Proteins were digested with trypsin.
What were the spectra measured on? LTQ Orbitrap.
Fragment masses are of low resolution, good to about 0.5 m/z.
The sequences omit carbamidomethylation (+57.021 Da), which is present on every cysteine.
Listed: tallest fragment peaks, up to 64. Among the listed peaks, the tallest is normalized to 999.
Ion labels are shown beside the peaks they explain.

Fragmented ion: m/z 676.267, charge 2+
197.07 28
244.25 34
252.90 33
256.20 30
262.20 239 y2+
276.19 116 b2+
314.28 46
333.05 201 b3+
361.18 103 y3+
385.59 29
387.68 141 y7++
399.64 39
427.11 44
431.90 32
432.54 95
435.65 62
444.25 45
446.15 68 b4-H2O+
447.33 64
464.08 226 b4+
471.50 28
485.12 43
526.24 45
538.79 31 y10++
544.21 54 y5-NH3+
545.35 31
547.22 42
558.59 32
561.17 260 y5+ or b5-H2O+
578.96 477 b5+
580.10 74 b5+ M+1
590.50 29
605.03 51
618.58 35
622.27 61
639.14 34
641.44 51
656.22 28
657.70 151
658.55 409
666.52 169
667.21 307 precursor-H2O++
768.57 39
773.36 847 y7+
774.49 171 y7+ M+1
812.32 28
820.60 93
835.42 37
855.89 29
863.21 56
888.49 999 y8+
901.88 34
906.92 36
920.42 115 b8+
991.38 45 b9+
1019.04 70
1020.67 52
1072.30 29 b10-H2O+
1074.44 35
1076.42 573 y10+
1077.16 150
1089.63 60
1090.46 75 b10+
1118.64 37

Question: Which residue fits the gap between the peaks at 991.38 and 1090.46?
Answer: The residue matching the gap of 99.08 is valine (V), residue mass 99.07.

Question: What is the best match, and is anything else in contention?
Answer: DCGMDPDEAVSR
Confidence: almost certain

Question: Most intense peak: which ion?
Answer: What appears at m/z 888.49 is y8+, namely the last 8 residues (DPDEAVSR), charge 1+.

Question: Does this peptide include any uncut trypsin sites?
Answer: No site was missed.

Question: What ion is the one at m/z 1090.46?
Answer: m/z 1090.46 is due to b10+, that is, the first 10 residues (DCGMDPDEAV), charge 1+.

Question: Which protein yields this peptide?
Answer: Os05g0566900 protein (Os05g0566900, B9FLN2), residues 50 to 61; it is shared, with other genes numbering 1.